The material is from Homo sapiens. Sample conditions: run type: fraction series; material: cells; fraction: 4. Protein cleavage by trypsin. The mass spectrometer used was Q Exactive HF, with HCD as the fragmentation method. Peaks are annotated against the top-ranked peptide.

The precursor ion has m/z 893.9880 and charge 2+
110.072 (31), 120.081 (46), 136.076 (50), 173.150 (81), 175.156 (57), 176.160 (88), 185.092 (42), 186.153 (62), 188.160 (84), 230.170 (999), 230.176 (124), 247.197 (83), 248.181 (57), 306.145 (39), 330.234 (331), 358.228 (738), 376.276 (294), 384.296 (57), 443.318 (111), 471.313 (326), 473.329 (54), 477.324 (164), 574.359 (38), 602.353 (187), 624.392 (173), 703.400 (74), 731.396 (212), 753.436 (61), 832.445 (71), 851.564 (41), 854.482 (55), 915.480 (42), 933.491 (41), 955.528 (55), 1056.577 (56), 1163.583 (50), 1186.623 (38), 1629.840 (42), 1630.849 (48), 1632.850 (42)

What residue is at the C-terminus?
That is lysine (K).

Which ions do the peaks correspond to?
376.276 y1, 477.324 y2, 624.392 y3, 753.436 y4, 854.482 y5, 955.528 y6, 1056.577 y7, 358.228 b1, 471.313 b2, 602.353 b3, 731.396 b4, 832.445 b5, 933.491 b6, 1163.583 b8, 915.480 b6-H2O, 330.234 a1, 443.318 a2, 574.359 a3, 703.400 a4, 120.081 imm(F), 230.170 cleaved tag

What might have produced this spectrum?
[TMT6plex]-QLMETTTEFTK[TMT6plex]
Assignment confidence: 99%
Other possibilities: none found

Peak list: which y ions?
y1, y2, y3, y4, y5, y6 and y7.